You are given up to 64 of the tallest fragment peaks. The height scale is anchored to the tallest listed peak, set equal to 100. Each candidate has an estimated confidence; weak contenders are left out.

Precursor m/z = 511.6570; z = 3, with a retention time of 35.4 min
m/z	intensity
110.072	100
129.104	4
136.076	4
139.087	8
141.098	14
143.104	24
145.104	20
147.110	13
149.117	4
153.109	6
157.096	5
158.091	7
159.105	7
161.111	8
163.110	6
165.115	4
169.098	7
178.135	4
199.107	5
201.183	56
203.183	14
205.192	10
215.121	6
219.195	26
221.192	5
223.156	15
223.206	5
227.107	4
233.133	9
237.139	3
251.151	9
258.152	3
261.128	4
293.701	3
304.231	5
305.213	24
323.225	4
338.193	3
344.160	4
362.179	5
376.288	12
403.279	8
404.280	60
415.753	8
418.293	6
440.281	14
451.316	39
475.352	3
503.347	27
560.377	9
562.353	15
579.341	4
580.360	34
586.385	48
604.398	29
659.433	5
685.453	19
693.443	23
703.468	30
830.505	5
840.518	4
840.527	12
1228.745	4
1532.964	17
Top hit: (itraq8)-VVTVHLEK(itraq8)
Est. probability: 99%
Modifications: an iTRAQ 8-plex tag on the N-terminus and an iTRAQ 8-plex tag on K8
Calculated mass: 1531.9547 Da
Mass error: -3.6 ppm
Bonds covered: 7 of 7
Protein match: Nuclear migration protein nudC (NUDC, Q9Y266)
Residues: 240-247
Species: Homo sapiens
Precursor neutral mass: 1531.949 Da
Stretches of unproven order: none
Assignments:
110.072	100	immonium H
129.104	4	none
136.076	4	none
139.087	8	none
141.098	14	none
143.104	24	none
145.104	20	none
147.110	13	none
149.117	4	none
153.109	6	none
157.096	5	none
158.091	7	none
159.105	7	none
161.111	8	none
163.110	6	none
165.115	4	none
169.098	7	none
178.135	4	none
199.107	5	none
201.183	56	none
203.183	14	none
205.192	10	none
215.121	6	none
219.195	26	none
221.192	5	none
223.156	15	int HL-CO
223.206	5	none
227.107	4	none
233.133	9	none
237.139	3	none
251.151	9	int HL
258.152	3	none
261.128	4	none
293.701	3	none
304.231	5	none
305.213	24	tag ion
323.225	4	none
338.193	3	none
344.160	4	none
362.179	5	none
376.288	12	a1
403.279	8	none
404.280	60	b1
415.753	8	y4++
418.293	6	none
440.281	14	none
451.316	39	y1
475.352	3	a2
503.347	27	b2
560.377	9	none
562.353	15	y2-H2O
579.341	4	none
580.360	34	y2
586.385	48	b3-H2O
604.398	29	b3
659.433	5	none
685.453	19	b4-H2O
693.443	23	y3
703.468	30	b4
830.505	5	y4
840.518	4	none
840.527	12	b5
1228.745	4	none
1532.964	17	parent

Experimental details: Origin (species): Homo sapiens. Cleavage enzyme: trypsin. MS instrument: TripleTOF 5600.